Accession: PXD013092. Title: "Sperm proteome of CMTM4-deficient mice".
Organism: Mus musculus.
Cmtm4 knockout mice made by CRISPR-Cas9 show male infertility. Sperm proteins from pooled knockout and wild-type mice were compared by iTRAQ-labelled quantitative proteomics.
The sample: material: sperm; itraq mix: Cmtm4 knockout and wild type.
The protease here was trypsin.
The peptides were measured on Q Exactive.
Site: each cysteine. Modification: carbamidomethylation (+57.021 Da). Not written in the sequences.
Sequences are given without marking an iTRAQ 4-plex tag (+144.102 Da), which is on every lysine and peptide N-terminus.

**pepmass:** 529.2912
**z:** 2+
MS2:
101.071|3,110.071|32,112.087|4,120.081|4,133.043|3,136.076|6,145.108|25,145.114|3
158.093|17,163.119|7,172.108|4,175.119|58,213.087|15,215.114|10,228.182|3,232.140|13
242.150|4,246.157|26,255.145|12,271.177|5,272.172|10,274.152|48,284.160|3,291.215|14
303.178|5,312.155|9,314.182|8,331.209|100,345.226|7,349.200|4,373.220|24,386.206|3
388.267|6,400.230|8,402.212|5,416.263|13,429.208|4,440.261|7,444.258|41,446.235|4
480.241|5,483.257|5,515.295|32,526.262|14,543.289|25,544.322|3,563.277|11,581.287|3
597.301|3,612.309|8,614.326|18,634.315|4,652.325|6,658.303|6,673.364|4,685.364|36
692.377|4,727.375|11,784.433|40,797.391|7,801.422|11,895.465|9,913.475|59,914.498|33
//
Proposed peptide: EVAAPDVGR (prob. 0.99)
Elemental formula: C42[13C]3H76N13[15N]O15
Calculated mass: 1056.5686 Da
Share of listed intensity explained: 65%
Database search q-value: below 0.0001
Taxon: Mus musculus
Neutral mass: 1056.568 Da
Residues the ladder does not order: none
Peak assignments: 112.087 -> imm. R-NH3, 145.108 -> intact tag, 158.093 -> y1-NH3+, 175.119 -> y1+, 213.087 -> PD internal, 215.114 -> y2-NH3+, 232.140 -> y2+, 242.150 -> VAA internal, 246.157 -> a1+, 274.152 -> b1+, 312.155 -> PDV internal, 314.182 -> y3-NH3+, 331.209 -> y3+, 345.226 -> a2+, 373.220 -> b2+, 416.263 -> a3+, 429.208 -> y4-NH3+, 444.258 -> b3+, 446.235 -> y4+, 515.295 -> b4+, 526.262 -> y5-NH3+, 543.289 -> y5+, 597.301 -> y6-NH3+, 614.326 -> y6+, 685.364 -> y7+, 727.375 -> b6+, 784.433 -> y8+